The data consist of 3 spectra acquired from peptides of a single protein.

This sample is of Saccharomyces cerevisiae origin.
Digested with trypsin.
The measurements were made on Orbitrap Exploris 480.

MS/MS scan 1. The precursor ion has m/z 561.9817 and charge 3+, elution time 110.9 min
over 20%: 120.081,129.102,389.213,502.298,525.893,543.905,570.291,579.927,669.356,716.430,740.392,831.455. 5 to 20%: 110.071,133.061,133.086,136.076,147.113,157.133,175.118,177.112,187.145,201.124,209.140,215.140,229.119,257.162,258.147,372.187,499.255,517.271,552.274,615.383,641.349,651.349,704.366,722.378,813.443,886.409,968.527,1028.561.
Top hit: (-17.03)-QTGKTAVALDTILNQK
Probability: 99%
Alternative assignments: none found
Peaks accounted for:
502.298  y4
831.455  y7
740.392  b8
129.102  y1-H2O
669.356  b7
389.213  y3
570.291  b6
716.430  y6
615.383  y5
147.113  y1
813.443  y7-H2O
187.145  int. TI-CO
651.349  b7-H2O
372.187  y3-NH3
201.124  int. LD-CO
229.119  int. LD
722.378  b8-H2O
257.162  y2-H2O
499.255  b5
552.274  b6-H2O
258.147  y2-NH3
215.140  int. TI

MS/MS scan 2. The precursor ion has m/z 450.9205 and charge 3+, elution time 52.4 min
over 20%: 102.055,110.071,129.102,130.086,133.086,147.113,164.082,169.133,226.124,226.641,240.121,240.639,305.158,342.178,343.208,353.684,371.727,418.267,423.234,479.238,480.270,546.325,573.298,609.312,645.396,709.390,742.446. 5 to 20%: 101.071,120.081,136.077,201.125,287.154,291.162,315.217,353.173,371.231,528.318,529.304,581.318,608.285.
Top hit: RSVHEPVQTGLK
Probability: 99%
Alternative assignments: none found
Peaks accounted for:
110.071  imm H
742.446  y7
102.055  imm E
147.113  y1
480.270  b4
129.102  y1-H2O
240.639  b4(2+)
343.208  b3
609.312  b5
305.158  b5(2+)
546.325  y5
371.727  y7(2+)
130.086  y1-NH3
353.684  b6(2+)
418.267  y4
645.396  y6
315.217  a3
529.304  y5-NH3
581.318  a5
528.318  y5-H2O
201.125  y4-NH3(2+)
101.071  imm Q

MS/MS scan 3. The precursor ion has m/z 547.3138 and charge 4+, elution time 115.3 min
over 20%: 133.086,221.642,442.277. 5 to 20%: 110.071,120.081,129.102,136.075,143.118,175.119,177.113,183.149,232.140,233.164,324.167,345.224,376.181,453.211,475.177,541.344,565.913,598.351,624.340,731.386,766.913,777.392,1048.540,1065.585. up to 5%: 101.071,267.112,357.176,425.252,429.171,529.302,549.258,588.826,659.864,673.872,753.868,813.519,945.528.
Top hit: SVHEPVQTGLKAVDALVPIGR
Probability: 99%
Alternative assignments: none found
Peaks accounted for:
442.277  y4
221.642  y4(2+)
453.211  b4
1048.540  b10
731.386  b14(2+)
345.224  y3
541.344  y5
624.340  b12(2+)
175.119  y1
324.167  b3
232.140  y2
766.913  b15(2+)
110.071  imm H
777.392  b7
101.071  imm Q
425.252  y4-NH3
673.872  b13(2+)
588.826  b11(2+)
357.176  int. AVDA

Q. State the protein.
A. ATP synthase subunit alpha, mitochondrial (ATP1, P07251).

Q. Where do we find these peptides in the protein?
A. RSVHEPVQTGLK (177-188), SVHEPVQTGLKAVDALVPIGR (178-198), QTGKTAVALDTILNQK (209-224).

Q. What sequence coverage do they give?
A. They cover 38 of 545 residues (7%).